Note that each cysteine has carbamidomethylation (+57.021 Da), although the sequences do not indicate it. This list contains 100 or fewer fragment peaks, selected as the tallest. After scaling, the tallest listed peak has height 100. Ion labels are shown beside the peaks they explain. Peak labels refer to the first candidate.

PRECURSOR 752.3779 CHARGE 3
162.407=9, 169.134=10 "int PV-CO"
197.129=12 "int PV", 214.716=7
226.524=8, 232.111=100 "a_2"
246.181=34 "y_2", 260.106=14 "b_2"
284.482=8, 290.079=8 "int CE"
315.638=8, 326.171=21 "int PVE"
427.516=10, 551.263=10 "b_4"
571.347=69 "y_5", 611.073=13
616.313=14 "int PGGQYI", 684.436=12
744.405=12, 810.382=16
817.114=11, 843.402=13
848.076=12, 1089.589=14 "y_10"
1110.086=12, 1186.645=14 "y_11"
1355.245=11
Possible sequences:
1) CVKYTCEKPGGQYIPVEVK 0.90
PTMs: only the fixed ones
Monoisotopic mass: 2254.1126 Da
Error: -0.3 ppm
Bond coverage: 6 of 18

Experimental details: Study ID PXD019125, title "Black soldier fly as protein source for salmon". The sample under study is from Salmo salar. Sample conditions: material: skin mucus; time: 7 weeks of feeding. Cleaved with trypsin. MS2 spectra: HCD, acquired on Q Exactive.